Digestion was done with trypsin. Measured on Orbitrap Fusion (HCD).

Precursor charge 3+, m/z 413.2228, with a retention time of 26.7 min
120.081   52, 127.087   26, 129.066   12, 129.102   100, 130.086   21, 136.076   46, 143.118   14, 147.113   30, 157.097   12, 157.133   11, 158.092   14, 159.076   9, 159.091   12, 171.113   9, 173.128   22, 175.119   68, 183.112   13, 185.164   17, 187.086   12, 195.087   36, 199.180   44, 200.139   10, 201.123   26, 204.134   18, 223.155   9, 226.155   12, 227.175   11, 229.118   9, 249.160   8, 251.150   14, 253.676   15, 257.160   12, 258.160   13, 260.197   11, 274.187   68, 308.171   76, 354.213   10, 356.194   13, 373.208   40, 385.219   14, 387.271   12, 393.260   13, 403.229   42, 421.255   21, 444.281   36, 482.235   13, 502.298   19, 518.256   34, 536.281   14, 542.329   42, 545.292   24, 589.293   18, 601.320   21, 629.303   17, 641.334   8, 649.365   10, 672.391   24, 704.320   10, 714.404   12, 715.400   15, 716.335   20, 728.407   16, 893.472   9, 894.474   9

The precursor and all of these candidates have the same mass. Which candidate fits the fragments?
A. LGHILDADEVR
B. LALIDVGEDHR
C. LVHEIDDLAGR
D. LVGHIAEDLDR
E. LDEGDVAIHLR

Choice A, LGHILDADEVR.

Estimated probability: 0.99
Fragment assignments:
m/z 143.118: a2
m/z 158.092: y1-NH3
m/z 171.113: b2
m/z 175.119: y1
m/z 257.160: y2-NH3
m/z 274.187: y2
m/z 308.171: b3
m/z 385.219: y3-H2O
m/z 393.260: a4
m/z 403.229: y3
m/z 421.255: b4
m/z 518.256: y4
m/z 589.293: y5
m/z 649.365: b6
m/z 704.320: y6